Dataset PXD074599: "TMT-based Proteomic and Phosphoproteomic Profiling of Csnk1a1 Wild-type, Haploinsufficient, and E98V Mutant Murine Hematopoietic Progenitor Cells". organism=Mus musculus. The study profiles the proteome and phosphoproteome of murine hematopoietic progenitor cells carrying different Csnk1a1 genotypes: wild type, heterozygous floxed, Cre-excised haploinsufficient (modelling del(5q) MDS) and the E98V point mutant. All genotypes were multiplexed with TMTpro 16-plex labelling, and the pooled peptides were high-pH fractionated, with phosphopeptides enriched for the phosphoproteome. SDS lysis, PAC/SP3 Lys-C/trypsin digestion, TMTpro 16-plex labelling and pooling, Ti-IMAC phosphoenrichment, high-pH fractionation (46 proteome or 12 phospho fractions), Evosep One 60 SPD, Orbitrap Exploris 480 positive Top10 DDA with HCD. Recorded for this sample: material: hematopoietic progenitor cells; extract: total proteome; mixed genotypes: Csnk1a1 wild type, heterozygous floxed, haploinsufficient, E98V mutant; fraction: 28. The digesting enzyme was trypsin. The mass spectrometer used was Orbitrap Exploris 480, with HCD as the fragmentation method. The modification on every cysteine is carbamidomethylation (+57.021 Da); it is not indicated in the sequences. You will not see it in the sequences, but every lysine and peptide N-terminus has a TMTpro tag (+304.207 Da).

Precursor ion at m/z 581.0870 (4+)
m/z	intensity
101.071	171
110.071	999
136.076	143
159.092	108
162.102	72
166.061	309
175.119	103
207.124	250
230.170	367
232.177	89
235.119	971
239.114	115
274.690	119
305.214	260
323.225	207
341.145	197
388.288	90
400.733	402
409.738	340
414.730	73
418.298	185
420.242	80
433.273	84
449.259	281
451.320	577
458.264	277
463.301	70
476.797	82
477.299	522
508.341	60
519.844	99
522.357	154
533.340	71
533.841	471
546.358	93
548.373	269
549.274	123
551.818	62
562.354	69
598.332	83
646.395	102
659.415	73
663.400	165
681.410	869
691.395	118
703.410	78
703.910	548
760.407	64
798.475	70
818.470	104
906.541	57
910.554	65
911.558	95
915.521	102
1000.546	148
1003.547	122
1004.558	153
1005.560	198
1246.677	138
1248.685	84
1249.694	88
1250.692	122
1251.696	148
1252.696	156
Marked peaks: 451.32 y1, 681.41 y3, 818.47 y4, 409.74 y4(2+), 915.52 y5, 458.26 y5(2+), 477.30 b3(2+), 533.84 b4(2+), 646.40 b6(2+), 703.91 b7(2+), 562.35 y2-H2O, 663.40 y3-H2O, 400.73 y4-H2O(2+), 449.26 y5-H2O(2+), 207.12 internal-PH-CO, 235.12 internal-PH, 239.11 internal-HT, 341.15 internal-PQD, 101.07 imm Q, 110.07 imm H, 305.21 intact tag
Peptide matches: {"KSELPQDPHTEK": "99%"}
Mods: only the fixed ones | Chemical formula: C84[13C]21H172N20[15N]6O31 | Precursor mass error: -0.8 ppm | Intensity explained: 60% | Bonds covered: 7 of 11 | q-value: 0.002 | Source protein: Serine/threonine-protein phosphatase 2A 56 kDa regulatory subunit gamma isoform (Ppp2r5c, Q60996) | Species: Mus musculus | Observed mass: 2320.319 Da | Residues whose order the peaks leave open: K1-E3, P5-Q6, T10-E11